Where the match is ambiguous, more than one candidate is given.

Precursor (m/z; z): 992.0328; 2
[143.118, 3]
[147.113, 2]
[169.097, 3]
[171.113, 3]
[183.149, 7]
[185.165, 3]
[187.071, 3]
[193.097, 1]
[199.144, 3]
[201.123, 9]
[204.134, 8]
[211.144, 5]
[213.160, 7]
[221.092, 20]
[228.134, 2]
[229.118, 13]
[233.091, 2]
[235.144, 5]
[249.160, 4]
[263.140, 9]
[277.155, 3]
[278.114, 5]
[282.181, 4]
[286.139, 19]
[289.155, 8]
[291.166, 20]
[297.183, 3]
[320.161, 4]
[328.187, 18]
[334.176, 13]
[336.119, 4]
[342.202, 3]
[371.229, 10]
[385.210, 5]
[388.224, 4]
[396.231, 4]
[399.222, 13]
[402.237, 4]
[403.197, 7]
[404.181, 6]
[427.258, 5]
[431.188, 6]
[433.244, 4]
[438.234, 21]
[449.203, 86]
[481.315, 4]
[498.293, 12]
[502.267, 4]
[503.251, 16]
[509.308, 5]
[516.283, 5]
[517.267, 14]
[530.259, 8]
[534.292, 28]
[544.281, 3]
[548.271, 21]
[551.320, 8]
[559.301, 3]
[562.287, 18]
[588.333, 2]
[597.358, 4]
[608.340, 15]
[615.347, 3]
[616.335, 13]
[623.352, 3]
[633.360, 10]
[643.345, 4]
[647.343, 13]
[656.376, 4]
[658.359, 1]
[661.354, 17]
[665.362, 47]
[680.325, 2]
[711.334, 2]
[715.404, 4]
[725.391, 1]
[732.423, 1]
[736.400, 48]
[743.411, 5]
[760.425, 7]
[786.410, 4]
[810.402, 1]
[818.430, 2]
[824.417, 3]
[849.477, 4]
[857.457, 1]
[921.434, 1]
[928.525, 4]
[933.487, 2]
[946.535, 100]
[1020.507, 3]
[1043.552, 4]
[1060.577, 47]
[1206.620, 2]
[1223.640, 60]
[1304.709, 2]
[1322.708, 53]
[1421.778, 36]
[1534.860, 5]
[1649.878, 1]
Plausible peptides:
#1 YGLDIVVYNPIAGGLFSGK (99%)
PTMs: none
Cleavages seen: 17 of 18
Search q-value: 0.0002
Residues whose order the peaks leave open: Y1-G2
Identified fragments:
GL-CO internal	143.118
y1+	147.113
GL internal	171.113
PI-CO internal	183.149
IV-CO internal	185.165
a2+	193.097
VV internal	199.144
LD-CO internal	201.123
y2+	204.134
PI internal	211.144
IV internal	213.160
b2+	221.092
GGL internal	228.134
LD internal	229.118
VY-CO internal	235.144
VY internal	263.140
YN internal	278.114
PIA internal	282.181
GLD internal	286.139
y3+	291.166
DIV internal	328.187
b3+	334.176
LDI internal	342.202
GLDI internal	399.222
DIVV internal	427.258
b4-H2O+	431.188
y4+	438.234
b4+	449.203
PIAGGL internal	509.308
y5-NH3+	534.292
b5-H2O+	544.281
y5+	551.320
b5+	562.287
y6+	608.340
a6+	633.360
b6-H2O+	643.345
b6+	661.354
y7+	665.362
y8+	736.400
b7+	760.425
y9+	849.477
y10-H2O+	928.525
y10+	946.535
b9-NH3+	1020.507
y11-NH3+	1043.552
y11+	1060.577
y12-NH3+	1206.620
y12+	1223.640
y13-H2O+	1304.709
y13+	1322.708
y14+	1421.778
y15+	1534.860
y16+	1649.878

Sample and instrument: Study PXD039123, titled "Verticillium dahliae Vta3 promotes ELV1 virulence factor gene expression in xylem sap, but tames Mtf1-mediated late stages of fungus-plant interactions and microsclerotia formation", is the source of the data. Species sampled: Verticillium dahliae JR2. Conditions of this sample: strain: JR2; material: mycelium; medium: potato dextrose medium; time: 5 days growth; extract: GFP-Trap pull-down eluate. Protein cleavage by trypsin. For these measurements the instrument was Q Exactive HF. These are deconvoluted peaks, so an ion of higher charge, the precursor included, can appear at its 1+ m/z.